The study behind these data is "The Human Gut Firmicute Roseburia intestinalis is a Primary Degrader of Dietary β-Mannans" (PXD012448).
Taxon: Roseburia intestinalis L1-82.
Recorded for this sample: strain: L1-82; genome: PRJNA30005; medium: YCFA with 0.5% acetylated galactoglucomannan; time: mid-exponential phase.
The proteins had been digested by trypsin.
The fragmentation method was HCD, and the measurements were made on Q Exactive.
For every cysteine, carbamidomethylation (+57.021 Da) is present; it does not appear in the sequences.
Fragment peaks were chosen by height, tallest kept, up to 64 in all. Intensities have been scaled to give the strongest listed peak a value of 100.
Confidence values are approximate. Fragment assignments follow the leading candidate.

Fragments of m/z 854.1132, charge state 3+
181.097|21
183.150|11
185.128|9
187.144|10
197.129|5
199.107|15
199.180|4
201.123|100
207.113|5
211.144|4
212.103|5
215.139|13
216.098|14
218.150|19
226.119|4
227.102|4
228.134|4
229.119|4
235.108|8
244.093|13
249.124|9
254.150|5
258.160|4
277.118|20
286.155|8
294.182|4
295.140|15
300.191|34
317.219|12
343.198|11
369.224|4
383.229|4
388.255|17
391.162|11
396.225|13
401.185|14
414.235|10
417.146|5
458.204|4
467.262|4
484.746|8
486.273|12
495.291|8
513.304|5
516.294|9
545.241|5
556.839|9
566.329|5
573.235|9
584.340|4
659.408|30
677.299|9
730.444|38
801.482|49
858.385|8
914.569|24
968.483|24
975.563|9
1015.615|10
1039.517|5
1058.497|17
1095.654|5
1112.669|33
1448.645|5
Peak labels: 181.10 [int(PT-H2O)], 185.13 [int(LA)], 187.14 [int(TL-CO)], 197.13 [int(TL-H2O)], 199.11 [int(PT)], 201.12 [b2], 212.10 [int(NP)], 215.14 [int(TL)], 216.10 [int(EN-CO)], 218.15 [y2], 244.09 [int(EN)], 249.12 [int(FE-CO)], 258.16 [int(VW-CO)], 277.12 [int(FE)], 286.16 [int(VW)], 300.19 [b3], 317.22 [y3], 343.20 [int(AGTI)], 383.23 [int(PTLA)], 388.26 [y4], 391.16 [int(FEN)], 401.19 [int(VWN(deam))], 417.15 [int(N(deam)GPM(ox))], 458.20 [int(VWN(deam)G)], 486.27 [b4], 556.84 [y12(2+)], 659.41 [y7], 677.30 [int(PM(ox)GVFE)], 730.44 [y8], 801.48 [y9], 914.57 [y10], 1015.62 [y11], 1058.50 [b10], 1112.67 [y12], 1448.65 [b13]
Ranked matches: {"TVVWN(deam)GPM(ox)GVFENPTLAAGTIAVAK": "90%"}
PTMs: deamidation on N5 and oxidation on M8
Elemental formula: C116H182N28O35S
Calculated monoisotopic mass: 2559.3043 Da
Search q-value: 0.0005
Protein's organism: Roseburia intestinalis